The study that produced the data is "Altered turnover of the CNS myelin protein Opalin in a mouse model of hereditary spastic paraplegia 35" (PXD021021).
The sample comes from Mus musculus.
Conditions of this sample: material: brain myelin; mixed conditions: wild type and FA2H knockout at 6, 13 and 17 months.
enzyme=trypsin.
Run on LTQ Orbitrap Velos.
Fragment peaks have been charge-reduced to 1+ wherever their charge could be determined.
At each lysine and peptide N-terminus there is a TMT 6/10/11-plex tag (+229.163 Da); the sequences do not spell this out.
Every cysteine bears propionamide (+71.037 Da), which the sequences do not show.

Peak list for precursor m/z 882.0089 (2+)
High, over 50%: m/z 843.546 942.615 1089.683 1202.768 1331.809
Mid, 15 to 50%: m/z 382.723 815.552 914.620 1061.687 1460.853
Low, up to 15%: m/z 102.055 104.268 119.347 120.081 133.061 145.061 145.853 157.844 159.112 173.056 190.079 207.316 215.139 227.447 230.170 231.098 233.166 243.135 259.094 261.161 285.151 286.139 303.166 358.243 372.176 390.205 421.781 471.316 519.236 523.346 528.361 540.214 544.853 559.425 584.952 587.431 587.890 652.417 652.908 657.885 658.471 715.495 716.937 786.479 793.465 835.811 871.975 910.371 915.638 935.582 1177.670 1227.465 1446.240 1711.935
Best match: KAGQVFLEELGN, 0.99
Mods: only the fixed ones
Calculated monoisotopic mass: 1762.0031 Da
Explained intensity: 82%
Bonds covered: 10 of 11
Protein: 2',3'-cyclic-nucleotide 3'-phosphodiesterase (Cnp, P16330)
Protein positions: 203-214
Organism: Mus musculus
Specificity: one end was not made by the enzyme
Labelled peaks: y(1) at 133.061 | y(3) at 303.166 | b(1) at 587.431 | b(2) at 658.471 | b(3) at 715.495 | b(4) at 843.546 | b(5) at 942.615 | b(6) at 1089.683 | b(7) at 1202.768 | b(8) at 1331.809 | b(9) at 1460.853 | y(2)-NH3 at 173.056 | y(3)-NH3 at 286.139 | a(4) at 815.552 | a(5) at 914.620 | a(6) at 1061.687 | internal-LE-CO at 215.139 | internal-EE-CO at 231.098 | internal-FL-CO at 233.166 | internal-LE at 243.135 | internal-EE at 259.094 | internal-FL at 261.161 | internal-LEE at 372.176 | internal-FLE at 390.205 | imm. E at 102.055 | imm. F at 120.081 | tag ion at 230.170